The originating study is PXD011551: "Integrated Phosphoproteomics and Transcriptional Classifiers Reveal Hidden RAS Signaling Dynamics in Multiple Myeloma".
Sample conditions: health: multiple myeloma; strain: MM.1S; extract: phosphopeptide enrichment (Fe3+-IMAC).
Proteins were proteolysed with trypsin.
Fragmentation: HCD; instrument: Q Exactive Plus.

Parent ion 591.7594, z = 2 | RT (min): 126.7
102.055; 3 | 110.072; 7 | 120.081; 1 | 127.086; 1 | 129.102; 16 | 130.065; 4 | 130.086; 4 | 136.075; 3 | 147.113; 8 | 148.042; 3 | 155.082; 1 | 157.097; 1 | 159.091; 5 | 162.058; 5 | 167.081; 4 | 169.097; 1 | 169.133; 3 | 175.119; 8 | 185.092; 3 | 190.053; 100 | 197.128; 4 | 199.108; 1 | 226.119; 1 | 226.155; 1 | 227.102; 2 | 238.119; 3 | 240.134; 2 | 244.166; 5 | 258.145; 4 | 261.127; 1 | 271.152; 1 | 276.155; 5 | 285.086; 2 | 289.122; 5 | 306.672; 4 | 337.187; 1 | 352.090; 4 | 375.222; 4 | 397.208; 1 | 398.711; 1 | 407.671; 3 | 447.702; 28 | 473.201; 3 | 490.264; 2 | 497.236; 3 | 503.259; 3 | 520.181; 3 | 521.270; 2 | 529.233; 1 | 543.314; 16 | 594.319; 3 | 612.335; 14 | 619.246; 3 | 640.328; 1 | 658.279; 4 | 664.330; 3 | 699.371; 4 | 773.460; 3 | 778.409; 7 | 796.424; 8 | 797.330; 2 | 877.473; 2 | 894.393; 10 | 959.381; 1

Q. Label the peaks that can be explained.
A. {"147.11": "y1", "276.16": "y2", "375.22": "y3", "543.31": "y5", "894.39": "y8", "447.70": "y8²⁺", "497.24": "y9²⁺", "190.05": "b1", "289.12": "b2", "473.20": "b4", "129.10": "y1-H2O", "130.09": "y1-NH3", "258.15": "y2-H2O", "612.34": "y6-H3PO4", "306.67": "y6-H3PO4²⁺", "699.37": "y7-H3PO4", "796.42": "y8-H3PO4", "398.71": "y8-H3PO4²⁺", "162.06": "a1", "261.13": "a2", "157.10": "int(PS-CO)", "167.08": "int(PS-H2O)", "169.10": "int(PA)", "169.13": "int(VP-CO)", "185.09": "int(PS)", "197.13": "int(VP)", "352.09": "int(PSS[Phospho])", "397.21": "int(PAVE)", "520.18": "int(PSS[Phospho]PA)", "619.25": "int(PSS[Phospho]PAV)", "102.06": "Imm-E"}

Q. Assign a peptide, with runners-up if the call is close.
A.
  [Acetyl]-M[Oxidation]VPSS[Phospho]PAVEK, probability 0.98

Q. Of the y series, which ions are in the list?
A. y1, y2, y3, y5, y8 and y9.

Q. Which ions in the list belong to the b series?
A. b1, b2 and b4.

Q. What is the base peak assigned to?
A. m/z 190.053 = b1; the first residue (M), charge 1+.